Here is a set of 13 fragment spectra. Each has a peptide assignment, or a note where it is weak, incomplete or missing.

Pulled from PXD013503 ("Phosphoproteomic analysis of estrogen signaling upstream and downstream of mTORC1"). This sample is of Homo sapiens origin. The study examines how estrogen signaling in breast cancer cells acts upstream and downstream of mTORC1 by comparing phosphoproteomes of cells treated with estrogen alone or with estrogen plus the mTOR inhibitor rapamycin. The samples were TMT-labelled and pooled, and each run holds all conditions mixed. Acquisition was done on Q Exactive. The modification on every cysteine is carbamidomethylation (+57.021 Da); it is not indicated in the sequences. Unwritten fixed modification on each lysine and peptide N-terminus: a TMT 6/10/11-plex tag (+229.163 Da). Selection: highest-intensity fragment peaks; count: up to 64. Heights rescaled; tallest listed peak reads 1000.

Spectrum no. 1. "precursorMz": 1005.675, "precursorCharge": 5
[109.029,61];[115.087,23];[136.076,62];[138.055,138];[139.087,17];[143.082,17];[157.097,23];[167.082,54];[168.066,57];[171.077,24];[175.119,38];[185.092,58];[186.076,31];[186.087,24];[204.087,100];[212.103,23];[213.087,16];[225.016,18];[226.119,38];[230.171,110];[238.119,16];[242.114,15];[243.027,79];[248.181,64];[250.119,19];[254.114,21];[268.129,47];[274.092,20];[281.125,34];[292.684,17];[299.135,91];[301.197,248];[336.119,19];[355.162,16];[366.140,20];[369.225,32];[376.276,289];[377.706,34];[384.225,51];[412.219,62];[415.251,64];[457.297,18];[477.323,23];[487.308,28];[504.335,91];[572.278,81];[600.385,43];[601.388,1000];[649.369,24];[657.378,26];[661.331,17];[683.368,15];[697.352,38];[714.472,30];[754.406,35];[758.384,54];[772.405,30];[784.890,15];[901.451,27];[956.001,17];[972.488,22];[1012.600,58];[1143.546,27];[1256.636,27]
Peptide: no peptide assigned

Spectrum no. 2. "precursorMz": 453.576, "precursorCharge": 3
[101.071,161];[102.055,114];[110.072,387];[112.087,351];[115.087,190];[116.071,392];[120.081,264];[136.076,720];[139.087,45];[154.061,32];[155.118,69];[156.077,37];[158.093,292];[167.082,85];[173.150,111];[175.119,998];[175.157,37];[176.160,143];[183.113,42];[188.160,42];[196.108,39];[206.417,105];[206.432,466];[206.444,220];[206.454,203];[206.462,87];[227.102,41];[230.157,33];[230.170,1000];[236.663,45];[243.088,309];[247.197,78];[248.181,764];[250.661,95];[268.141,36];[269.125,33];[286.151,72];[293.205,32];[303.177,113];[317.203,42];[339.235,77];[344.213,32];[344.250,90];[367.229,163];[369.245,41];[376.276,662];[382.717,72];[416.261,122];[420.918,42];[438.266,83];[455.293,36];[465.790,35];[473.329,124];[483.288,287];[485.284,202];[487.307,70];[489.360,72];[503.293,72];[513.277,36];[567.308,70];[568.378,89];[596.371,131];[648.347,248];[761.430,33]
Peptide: RNIYS[Phospho]LQR
Assignment confidence: 0.98
Also possible: n/a
Taxon: Homo sapiens
Peak identities:
175.119  y1
303.177  y2
416.261  y3
250.661  b2 2+
158.093  y1-NH3
286.151  y2-NH3
485.284  y4-H3PO4
648.347  y5-H3PO4
761.430  y6-H3PO4
483.288  b2-NH3
596.371  b3-NH3
420.918  parent-H3PO4 3+
101.071  Imm-Q
112.087  Imm-R-NH3
136.076  Imm-Y
230.170  cleaved tag

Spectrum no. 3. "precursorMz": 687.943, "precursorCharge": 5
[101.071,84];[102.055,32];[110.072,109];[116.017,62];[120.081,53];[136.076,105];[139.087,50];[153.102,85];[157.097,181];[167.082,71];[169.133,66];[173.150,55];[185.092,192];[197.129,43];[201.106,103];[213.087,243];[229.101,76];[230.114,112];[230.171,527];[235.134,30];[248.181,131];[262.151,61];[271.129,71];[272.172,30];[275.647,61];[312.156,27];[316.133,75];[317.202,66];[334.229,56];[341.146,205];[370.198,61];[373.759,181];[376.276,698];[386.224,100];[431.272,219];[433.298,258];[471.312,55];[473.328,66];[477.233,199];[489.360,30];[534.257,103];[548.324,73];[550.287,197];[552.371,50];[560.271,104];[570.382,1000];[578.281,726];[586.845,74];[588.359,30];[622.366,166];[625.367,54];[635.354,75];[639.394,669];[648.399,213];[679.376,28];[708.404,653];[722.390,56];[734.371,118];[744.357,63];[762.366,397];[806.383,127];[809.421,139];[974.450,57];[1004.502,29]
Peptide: unidentified

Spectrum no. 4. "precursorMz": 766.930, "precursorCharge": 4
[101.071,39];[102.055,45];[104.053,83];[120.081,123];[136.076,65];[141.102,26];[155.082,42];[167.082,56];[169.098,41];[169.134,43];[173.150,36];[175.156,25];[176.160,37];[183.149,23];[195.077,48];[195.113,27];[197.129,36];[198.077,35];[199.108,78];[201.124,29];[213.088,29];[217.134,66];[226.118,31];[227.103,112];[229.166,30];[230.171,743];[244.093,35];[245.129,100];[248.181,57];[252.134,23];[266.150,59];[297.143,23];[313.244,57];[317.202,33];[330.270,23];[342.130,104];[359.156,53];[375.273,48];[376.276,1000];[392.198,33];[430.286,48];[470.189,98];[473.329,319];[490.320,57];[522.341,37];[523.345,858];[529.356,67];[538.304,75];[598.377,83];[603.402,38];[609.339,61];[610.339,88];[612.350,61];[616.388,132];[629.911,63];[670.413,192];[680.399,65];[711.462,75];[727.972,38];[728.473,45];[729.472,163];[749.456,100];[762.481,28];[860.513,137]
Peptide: none found

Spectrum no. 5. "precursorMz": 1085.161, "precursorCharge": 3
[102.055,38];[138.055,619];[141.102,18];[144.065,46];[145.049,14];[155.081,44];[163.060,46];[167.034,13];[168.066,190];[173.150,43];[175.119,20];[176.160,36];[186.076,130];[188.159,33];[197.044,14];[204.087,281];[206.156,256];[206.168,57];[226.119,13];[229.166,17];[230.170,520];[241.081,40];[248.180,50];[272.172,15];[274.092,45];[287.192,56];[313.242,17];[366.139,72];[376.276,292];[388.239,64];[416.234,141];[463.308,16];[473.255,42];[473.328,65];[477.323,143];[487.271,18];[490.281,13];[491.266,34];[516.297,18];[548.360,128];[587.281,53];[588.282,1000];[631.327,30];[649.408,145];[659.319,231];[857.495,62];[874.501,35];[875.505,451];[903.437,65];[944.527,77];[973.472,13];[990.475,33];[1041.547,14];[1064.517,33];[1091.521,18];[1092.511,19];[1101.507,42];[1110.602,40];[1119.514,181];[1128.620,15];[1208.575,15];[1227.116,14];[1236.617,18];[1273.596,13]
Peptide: GEGDAPFSEPGTTS[Phospho]TQRPSS[Phospho]PETATK
Assignment confidence: 0.30
Also possible: GEGDAPFSEPGTT[Phospho]STQRPSS[Phospho]PETATK (0.20); GEGDAPFSEPGT[Phospho]TSTQRPSS[Phospho]PETATK (0.15); GEGDAPFSEPGTTST[Phospho]QRPSS[Phospho]PETATK (0.15)
Same sequence; the site is what is uncertain.
Taxon: Homo sapiens
Peak identities (first sequence):
376.276  y1
477.323  y2
548.360  y3
649.408  y4
875.505  y6
287.192  b1
416.234  b2
473.255  b3
588.282  b4
659.319  b5
903.437  b7
990.475  b8
1119.514  b9
1273.596  b11
857.495  y6-H2O
944.527  y7-H3PO4
1208.575  y9-H2O
1101.507  b9-H2O
388.239  a2
631.327  a5
1091.521  a9
155.081  int. PG
102.055  Imm-E
230.170  cleaved tag
1092.511  a9 13C

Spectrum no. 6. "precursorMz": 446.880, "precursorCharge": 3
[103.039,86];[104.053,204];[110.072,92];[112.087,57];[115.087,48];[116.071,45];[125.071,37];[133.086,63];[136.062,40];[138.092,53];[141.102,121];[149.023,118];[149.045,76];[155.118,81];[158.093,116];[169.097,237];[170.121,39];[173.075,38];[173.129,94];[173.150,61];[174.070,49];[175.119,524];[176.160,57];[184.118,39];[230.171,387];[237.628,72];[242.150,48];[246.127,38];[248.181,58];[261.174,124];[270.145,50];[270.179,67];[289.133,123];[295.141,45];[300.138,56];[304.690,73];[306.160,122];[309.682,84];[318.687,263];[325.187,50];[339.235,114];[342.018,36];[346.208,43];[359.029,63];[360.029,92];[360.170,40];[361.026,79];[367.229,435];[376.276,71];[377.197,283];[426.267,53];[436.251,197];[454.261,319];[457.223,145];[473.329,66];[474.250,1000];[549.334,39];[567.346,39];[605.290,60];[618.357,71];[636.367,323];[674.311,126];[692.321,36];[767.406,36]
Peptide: HSIS[Phospho]MPAMR
Assignment confidence: 0.98
Also possible: n/a
Taxon: Homo sapiens
Peak identities:
175.119  y1
306.160  y2
377.197  y3
474.250  y4
237.628  y4 2+
605.290  y5
367.229  b1
184.118  b1 2+
454.261  b2
567.346  b3
158.093  y1-NH3
289.133  y2-NH3
360.170  y3-NH3
457.223  y4-NH3
674.311  y6-H3PO4
436.251  b2-H2O
549.334  b3-H2O
636.367  b4-H3PO4
318.687  b4-H3PO4 2+
767.406  b5-H3PO4
339.235  a1
426.267  a2
141.102  int. PA-CO
169.097  int. PA
300.138  int. MPA
104.053  Imm-M
110.072  Imm-H
112.087  Imm-R-NH3
230.171  cleaved tag

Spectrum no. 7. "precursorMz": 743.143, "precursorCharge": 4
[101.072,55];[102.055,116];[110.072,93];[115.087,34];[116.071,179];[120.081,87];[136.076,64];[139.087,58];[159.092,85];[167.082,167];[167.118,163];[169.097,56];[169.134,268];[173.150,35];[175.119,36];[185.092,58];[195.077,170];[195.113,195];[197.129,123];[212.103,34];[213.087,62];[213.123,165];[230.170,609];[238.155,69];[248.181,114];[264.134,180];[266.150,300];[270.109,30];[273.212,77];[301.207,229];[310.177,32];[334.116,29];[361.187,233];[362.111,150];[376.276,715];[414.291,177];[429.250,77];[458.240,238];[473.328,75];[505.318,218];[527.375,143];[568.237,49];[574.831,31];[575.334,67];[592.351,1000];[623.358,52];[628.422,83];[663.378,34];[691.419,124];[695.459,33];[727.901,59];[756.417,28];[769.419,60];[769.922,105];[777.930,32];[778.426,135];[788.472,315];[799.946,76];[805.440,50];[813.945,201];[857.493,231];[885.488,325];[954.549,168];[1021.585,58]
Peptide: ALLTWRPNSGETAPPPPS[Phospho]PVSEK
Assignment confidence: 0.99
Also possible: n/a
Taxon: Homo sapiens
Peak identities:
376.276  y1
505.318  y2
592.351  y3
691.419  y4
788.472  y5
301.207  b1
414.291  b2
527.375  b3
628.422  b4
663.378  b10 2+
727.901  b11 2+
778.426  b12 2+
813.945  b13 2+
857.493  y6-H3PO4
429.250  y6-H3PO4 2+
954.549  y7-H3PO4
574.831  y9-H3PO4 2+
623.358  y10-H3PO4 2+
769.419  b12-H2O 2+
273.212  a1
167.118  int. PP-CO
169.097  int. AP
169.134  int. PV-CO
195.113  int. PP
197.129  int. PV
212.103  int. PN
266.150  int. APP
362.111  int. PPS[Phospho]
102.055  Imm-E
159.092  Imm-W
230.170  cleaved tag
769.922  b12-H2O 2+ 13C

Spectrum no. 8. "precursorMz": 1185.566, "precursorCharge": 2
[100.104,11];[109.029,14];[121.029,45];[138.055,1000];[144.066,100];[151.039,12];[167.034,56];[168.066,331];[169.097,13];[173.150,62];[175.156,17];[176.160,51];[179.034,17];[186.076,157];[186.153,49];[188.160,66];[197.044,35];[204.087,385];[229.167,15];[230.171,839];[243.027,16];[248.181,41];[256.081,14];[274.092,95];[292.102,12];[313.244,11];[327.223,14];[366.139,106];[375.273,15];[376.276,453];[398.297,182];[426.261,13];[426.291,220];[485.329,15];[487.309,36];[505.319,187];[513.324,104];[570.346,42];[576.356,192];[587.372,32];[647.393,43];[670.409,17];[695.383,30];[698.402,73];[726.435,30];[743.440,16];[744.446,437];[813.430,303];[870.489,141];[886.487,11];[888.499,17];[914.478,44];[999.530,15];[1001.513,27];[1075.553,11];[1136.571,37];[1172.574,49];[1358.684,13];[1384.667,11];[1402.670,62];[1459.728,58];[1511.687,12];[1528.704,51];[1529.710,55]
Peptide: PVSGQDTSGNTEGS[Phospho]PAAEK
Assignment confidence: 0.98
Also possible: n/a
Taxon: Homo sapiens
Peak identities:
376.276  y1
505.319  y2
576.356  y3
647.393  y4
744.446  y5
327.223  b1
426.291  b2
513.324  b3
570.346  b4
698.402  b5
813.430  b6
914.478  b7
1001.513  b8
1172.574  b10
1402.670  b12
487.309  y2-H2O
726.435  y5-H2O
870.489  y7-H3PO4
999.530  y8-H3PO4
1358.684  y12-H3PO4
1384.667  b12-H2O
1528.704  b14-H3PO4
398.297  a2
485.329  a3
670.409  a5
886.487  a7
1136.571  parent-H3PO4 2+
169.097  int. PA
230.171  cleaved tag
1529.710  b14-H3PO4 13C

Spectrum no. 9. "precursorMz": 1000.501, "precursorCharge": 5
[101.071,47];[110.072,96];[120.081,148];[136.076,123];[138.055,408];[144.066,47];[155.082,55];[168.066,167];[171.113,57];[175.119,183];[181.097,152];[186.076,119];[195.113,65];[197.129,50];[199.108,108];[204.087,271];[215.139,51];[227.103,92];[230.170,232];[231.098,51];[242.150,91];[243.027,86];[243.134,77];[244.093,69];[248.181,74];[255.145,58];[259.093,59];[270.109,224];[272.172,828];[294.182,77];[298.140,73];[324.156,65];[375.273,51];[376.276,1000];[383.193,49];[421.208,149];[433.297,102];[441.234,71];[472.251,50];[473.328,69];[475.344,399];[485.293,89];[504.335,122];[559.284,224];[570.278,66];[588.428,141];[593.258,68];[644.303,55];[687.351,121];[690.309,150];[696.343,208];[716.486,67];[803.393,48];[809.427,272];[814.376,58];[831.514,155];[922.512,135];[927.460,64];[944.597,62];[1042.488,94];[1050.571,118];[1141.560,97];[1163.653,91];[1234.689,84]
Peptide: not identified

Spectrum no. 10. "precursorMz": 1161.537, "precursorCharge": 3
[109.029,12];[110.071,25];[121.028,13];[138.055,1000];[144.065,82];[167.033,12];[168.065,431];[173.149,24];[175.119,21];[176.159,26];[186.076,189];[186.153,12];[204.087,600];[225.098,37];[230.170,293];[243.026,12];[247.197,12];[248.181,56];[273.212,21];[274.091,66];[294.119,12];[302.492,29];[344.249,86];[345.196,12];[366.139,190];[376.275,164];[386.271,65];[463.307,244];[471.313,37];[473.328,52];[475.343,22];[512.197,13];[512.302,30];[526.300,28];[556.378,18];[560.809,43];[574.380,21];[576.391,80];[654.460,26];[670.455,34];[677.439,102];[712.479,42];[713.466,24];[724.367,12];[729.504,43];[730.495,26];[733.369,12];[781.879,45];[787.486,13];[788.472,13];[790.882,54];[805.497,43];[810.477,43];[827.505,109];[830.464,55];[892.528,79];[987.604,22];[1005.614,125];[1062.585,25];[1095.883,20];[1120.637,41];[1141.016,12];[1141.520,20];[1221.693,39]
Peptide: unknown

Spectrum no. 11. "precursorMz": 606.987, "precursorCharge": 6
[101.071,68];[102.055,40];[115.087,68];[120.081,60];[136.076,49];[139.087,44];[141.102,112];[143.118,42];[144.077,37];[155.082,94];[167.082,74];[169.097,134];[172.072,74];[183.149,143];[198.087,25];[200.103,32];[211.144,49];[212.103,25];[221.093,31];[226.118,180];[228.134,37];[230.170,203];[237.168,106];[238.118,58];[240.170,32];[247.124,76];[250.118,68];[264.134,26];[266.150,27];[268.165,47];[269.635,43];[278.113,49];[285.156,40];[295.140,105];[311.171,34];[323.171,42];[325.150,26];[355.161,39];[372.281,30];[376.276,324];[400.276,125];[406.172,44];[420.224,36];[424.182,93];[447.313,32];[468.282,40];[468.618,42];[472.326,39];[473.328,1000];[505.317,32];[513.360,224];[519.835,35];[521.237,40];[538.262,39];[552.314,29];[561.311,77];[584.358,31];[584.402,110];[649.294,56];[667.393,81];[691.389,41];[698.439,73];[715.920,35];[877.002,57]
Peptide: not identified

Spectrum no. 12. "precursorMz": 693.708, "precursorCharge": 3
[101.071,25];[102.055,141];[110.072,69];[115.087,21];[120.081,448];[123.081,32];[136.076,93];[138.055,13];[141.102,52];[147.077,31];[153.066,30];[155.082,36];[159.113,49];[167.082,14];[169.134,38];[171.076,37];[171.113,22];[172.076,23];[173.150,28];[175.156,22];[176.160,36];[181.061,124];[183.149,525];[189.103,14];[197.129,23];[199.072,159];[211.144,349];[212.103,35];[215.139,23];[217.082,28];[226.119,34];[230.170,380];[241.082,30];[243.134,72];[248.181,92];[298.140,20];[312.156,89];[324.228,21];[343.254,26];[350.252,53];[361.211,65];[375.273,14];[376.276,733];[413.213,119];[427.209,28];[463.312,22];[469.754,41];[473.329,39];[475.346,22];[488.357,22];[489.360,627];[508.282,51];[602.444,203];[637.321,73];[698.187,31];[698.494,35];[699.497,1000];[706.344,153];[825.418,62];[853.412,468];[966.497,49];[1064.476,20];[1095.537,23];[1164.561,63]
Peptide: MFES[Phospho]FIESVPLLK isolated at M+1
Assignment confidence: 0.99
Also possible: n/a
Taxon: Homo sapiens
Peak identities:
376.276  y1
489.360  y2
602.444  y3
699.497  y4
350.252  y4 2+
361.211  b1
508.282  b2
637.321  b3
1064.476  b6
706.344  b4-H3PO4
853.412  b5-H3PO4
966.497  b6-H3PO4
1095.537  b7-H3PO4
169.134  int. VP-CO
183.149  int. PL-CO
197.129  int. VP
199.072  int. ES-H2O
211.144  int. PL
215.139  int. IE-CO
217.082  int. ES
243.134  int. IE
324.228  int. PLL
102.055  Imm-E
120.081  Imm-F
230.170  cleaved tag

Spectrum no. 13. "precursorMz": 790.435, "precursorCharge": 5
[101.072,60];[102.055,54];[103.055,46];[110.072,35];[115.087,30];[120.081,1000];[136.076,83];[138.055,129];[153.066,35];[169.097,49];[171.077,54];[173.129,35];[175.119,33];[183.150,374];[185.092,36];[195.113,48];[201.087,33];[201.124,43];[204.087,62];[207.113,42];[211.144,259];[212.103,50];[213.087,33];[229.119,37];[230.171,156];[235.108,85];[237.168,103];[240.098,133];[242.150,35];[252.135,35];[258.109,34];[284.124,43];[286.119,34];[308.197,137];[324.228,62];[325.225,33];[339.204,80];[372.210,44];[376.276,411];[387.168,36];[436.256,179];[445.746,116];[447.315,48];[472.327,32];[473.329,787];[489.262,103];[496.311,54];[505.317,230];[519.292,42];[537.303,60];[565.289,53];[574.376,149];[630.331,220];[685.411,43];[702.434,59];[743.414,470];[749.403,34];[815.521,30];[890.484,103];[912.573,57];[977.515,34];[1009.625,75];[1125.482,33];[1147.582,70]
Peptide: no peptide assigned